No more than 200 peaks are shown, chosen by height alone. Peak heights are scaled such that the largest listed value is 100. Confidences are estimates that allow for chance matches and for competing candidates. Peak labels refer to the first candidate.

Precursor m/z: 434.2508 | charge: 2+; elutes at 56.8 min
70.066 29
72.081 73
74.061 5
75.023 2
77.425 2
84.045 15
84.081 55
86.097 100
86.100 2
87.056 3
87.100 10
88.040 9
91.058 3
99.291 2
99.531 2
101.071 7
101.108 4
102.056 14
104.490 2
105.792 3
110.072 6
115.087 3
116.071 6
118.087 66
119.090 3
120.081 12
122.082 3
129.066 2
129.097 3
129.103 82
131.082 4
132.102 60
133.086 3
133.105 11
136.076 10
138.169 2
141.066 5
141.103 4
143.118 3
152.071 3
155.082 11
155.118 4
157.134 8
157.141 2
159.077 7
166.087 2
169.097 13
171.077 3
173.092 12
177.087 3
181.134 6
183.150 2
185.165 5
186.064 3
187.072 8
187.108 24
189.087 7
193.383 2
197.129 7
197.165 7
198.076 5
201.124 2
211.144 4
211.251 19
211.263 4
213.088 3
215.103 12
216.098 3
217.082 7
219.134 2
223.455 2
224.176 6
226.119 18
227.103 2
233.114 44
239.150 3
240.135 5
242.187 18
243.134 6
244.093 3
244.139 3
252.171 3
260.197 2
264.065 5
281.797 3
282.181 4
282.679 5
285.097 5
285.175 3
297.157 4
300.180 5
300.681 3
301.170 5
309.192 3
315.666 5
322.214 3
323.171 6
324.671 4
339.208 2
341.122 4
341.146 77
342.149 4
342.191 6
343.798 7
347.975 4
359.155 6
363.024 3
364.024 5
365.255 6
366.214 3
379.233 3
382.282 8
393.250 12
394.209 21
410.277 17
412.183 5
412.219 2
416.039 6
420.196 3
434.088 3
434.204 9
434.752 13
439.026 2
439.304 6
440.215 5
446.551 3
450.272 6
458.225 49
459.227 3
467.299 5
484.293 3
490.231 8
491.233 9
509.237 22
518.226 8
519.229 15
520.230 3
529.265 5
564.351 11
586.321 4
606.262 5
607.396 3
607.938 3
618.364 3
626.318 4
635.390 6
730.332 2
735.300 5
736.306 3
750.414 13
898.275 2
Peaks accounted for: y1 = 118.087; y2 = 233.114; y5 = 458.225; y6 = 529.265; y7 = 626.318; b2 = 242.187; b4 = 410.277; b6 = 564.351; b6²⁺ = 282.679; b7 = 635.390; b8 = 750.414; y2-H2O = 215.103; y5-H2O = 440.215; b2-H2O = 224.176; b3-NH3 = 322.214; b4-NH3 = 393.250; b4-NH3²⁺ = 197.129; b7-NH3 = 618.364; b7-H2O²⁺ = 309.192; a1 = 101.108; a4 = 382.282; a7 = 607.396; APG internal = 226.119; GAD internal = 244.093; LPA internal = 282.181; APGA internal = 297.157; PAPG internal = 323.171; PGAD internal = 341.146; LPAP internal = 379.233; PAPGA internal = 394.209; PAPGAD internal = 509.237; P immonium = 70.066; V immonium = 72.081; K-NH3 immonium = 84.081; L/I immonium = 86.097; D immonium = 88.040; L/I immonium+i = 87.100; y1+i = 119.090; PGAD internal+i = 342.149; y5+i = 459.227
Call: KLPAPGADV
Reliability: firm, 99%
Alternative assignments: -
Mods: none
Chemical formula: C39H66N10O12
Theoretical neutral mass: 866.4862 Da
Precursor error: +1.0 ppm
Bonds covered: 6 of 8
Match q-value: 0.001
Protein's organism: Homo sapiens

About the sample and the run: The sample was taken from Homo sapiens. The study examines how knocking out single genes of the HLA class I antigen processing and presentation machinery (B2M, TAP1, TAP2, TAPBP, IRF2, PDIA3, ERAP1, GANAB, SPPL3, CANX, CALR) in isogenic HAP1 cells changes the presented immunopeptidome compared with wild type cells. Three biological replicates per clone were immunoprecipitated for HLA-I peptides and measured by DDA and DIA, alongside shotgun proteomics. Conditions of this sample: strain: HAP1; material: cultured cells; extract: HLA class I immunopeptides (W6/32 immunoprecipitation). Proteolytic digestion was not part of the sample preparation. Fragmentation: HCD; instrument: Q Exactive HF.